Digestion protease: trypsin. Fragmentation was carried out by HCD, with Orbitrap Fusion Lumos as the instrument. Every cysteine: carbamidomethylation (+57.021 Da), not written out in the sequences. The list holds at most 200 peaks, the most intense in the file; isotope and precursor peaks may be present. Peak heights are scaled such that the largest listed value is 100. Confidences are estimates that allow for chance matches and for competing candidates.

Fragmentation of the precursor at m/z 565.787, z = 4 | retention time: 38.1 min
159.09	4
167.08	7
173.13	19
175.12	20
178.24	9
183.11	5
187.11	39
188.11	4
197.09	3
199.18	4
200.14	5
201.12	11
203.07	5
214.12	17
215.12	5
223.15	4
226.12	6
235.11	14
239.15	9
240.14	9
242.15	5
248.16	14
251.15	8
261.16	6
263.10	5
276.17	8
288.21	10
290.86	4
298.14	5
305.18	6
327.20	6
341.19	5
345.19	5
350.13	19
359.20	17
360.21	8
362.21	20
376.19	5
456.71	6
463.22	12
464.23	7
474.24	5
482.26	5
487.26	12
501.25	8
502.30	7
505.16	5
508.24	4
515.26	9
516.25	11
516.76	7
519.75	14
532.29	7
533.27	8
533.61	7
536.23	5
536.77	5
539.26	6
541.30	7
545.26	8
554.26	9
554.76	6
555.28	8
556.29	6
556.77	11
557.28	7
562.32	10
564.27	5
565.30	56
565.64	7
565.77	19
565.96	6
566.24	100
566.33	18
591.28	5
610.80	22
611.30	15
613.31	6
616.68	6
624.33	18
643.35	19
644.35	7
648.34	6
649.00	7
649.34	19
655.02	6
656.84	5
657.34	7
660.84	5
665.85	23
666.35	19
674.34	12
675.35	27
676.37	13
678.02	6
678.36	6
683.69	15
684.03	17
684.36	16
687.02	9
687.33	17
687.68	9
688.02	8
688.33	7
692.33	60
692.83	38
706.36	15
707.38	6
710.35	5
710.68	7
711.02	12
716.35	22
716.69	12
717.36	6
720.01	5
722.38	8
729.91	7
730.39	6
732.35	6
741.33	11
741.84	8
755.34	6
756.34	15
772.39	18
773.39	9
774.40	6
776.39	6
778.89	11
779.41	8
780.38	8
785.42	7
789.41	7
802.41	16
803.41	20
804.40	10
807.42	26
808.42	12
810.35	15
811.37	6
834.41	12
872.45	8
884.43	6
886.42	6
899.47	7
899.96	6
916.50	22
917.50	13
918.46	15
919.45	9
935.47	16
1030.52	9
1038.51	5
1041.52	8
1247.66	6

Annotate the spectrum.
248.16,y2 +TK
305.18,y3 +G
362.21,y4 +G
562.32,y6 +SI
649.34,y7 +S
706.36,y8 +G
807.42,y9 +T
935.47,y10 +Q
532.29,y11++ +K
1247.66,y13 +PS
624.33,y13++
778.89,y15++ +KT[+79.9663]
899.47,y17++ +LQ
649.00,y18+++ +F
1030.52,y19++ +D
687.33,y19+++
716.35,y20+++ +S
201.12,b2 +IS
463.22,b4 +DF
789.41,y9-H2O
918.46,y10-NH3
665.85,y14-H3PO4++
729.91,y15-H3PO4++
834.41,y16-NH3++
183.11,b2-H2O
298.14,b3-H2O
884.43,b16-H2O++
173.13,a2
541.30,p-H3PO4++++
350.13,SDF internal
376.19,DFL internal
464.23,b4 M+1
666.35,y14-H3PO4++ M+1
716.69,y20+++ M+1
808.42,y9 M+1
899.96,y17++ M+1

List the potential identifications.
ISDFLQKT[+79.9663]PSKQTGSSIGGTK
Chance of being right: 98%

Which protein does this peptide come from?
TBC1 domain family member 9B (Tbc1d9b, Q5SVR0), residues 390 to 410.

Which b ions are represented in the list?
b2 and b4.